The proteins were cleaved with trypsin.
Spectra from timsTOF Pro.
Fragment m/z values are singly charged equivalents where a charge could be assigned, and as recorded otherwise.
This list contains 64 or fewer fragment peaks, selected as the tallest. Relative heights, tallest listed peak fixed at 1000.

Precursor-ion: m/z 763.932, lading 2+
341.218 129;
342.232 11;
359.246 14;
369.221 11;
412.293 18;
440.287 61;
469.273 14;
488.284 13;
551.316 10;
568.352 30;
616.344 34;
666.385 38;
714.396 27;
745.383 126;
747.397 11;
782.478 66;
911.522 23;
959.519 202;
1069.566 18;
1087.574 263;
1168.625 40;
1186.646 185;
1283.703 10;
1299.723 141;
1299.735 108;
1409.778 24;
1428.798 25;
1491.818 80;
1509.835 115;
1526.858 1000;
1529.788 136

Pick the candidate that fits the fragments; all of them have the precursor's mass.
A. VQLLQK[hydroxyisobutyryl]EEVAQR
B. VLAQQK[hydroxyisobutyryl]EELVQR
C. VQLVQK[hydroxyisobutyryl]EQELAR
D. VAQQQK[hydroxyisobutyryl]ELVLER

The peptide is VQLVQK[hydroxyisobutyryl]EQELAR (C). Matched b and y ion counts: 4 for A, 1 for B, 15 for C and 1 for D.

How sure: fairly high
Marked peaks: {"341.218": "b3", "359.246": "y3", "412.293": "a4", "440.287": "b4", "488.284": "y4", "551.316": "b5-NH3", "568.352": "b5", "616.344": "y5", "714.396": "y11^2", "745.383": "y6", "782.478": "b6", "911.522": "b7", "959.519": "y7", "1069.566": "y8-H2O", "1087.574": "y8", "1168.625": "b9", "1186.646": "y9", "1299.723": "y10", "1409.778": "y11-H2O", "1526.858": "p"}